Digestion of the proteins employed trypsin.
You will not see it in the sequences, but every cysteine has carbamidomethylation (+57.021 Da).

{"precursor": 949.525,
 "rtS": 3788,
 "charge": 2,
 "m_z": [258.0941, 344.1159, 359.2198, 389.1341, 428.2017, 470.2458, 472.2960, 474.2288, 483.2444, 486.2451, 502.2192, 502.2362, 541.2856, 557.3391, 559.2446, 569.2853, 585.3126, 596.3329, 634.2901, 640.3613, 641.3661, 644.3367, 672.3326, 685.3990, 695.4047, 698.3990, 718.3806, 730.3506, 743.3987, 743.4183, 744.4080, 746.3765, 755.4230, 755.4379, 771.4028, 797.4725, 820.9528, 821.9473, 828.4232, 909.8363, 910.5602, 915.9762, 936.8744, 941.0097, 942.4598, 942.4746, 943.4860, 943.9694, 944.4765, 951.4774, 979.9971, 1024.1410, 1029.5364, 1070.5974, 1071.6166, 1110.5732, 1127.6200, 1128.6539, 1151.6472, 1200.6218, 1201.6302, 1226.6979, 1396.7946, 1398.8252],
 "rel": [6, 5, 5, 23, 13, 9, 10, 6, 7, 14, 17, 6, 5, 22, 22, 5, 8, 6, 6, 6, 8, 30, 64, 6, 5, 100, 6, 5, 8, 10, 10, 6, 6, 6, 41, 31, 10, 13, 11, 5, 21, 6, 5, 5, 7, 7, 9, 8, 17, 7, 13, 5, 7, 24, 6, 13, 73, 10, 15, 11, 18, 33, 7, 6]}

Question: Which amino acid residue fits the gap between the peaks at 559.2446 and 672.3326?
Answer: The spacing comes out at 113.0880. That corresponds to leucine or isoleucine (L/I), residue mass 113.0841.

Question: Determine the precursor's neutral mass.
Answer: 1897.035 Da, calculated as (m/z − 1.00728) × 2.

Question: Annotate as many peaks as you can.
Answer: 698.3990 -> y6 | 797.4725 -> y7 +V | 910.5602 -> y8 +I | 1070.5974 -> y9 +C | 1127.6200 -> y10 +G | 1226.6979 -> y11 +V | 1396.7946 -> y13 +GI | 755.4379 -> y14++ +L | 820.9528 -> y15++ +M | 502.2362 -> b4 | 559.2446 -> b5 +G | 672.3326 -> b6 +I | 771.4028 -> b7 +V | 828.4232 -> b8 +G | 1200.6218 -> b11 +CIV | 1110.5732 -> y10-NH3 | 743.4183 -> a7 | 941.0097 -> p-NH3++ | 1071.6166 -> y9 isotope

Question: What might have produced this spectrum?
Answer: WAMLGIVGCIVPELLAR 99%

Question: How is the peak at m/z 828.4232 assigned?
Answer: m/z 828.4232, ion b8, the first 8 residues (WAMLGIVG), charge 1+.

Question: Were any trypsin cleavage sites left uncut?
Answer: The peptide contains none.